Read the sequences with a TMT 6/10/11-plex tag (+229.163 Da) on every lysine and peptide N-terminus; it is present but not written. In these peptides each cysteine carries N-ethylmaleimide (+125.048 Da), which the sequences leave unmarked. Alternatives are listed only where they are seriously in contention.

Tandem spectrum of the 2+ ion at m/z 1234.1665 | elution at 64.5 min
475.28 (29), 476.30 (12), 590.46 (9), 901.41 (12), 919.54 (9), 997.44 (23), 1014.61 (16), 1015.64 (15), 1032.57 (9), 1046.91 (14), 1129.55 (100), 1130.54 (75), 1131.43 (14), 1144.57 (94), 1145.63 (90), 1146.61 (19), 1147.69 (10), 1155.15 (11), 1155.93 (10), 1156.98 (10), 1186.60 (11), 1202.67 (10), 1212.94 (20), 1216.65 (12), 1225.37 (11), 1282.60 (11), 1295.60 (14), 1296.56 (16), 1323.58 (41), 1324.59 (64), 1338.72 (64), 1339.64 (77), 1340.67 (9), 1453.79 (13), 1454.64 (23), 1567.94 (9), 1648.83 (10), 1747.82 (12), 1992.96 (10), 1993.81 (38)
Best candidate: LCQTTIDGHPQVVMDVK
Reliability: 0.99
Theoretical neutral mass: 2466.3016 Da
Precursor mass error: +6.8 ppm
Protein match: Glutamyl-tRNA(Gln) amidotransferase subunit B, mitochondrial (Gatb, Q99JT1)
Protein positions: 504-520
Precursor neutral mass: 2466.318 Da
Order not shown by the fragments: L1-T5, P10-Q11, V12-M14, V16-K17
Fragment assignments: 475.28 [y2] | 590.46 [y3] | 919.54 [y6] | 1144.57 [y8] | 1338.72 [y10] | 1453.79 [y11] | 901.41 [b5] | 1014.61 [b6] | 1129.55 [b7] | 1186.60 [b8] | 1323.58 [b9] | 1992.96 [b15] | 997.44 [b6-17] | 1295.60 [a9] | 1225.37 [precursor-18(2+)] | 476.30 [y2 13C] | 1130.54 [b7 13C]

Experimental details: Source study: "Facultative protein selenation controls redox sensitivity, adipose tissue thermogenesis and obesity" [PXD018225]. The sample was taken from Mus musculus. Digestion protease: trypsin. Instrument: LTQ Orbitrap Velos, CID. Expect fragment mass errors of up to 0.5 m/z.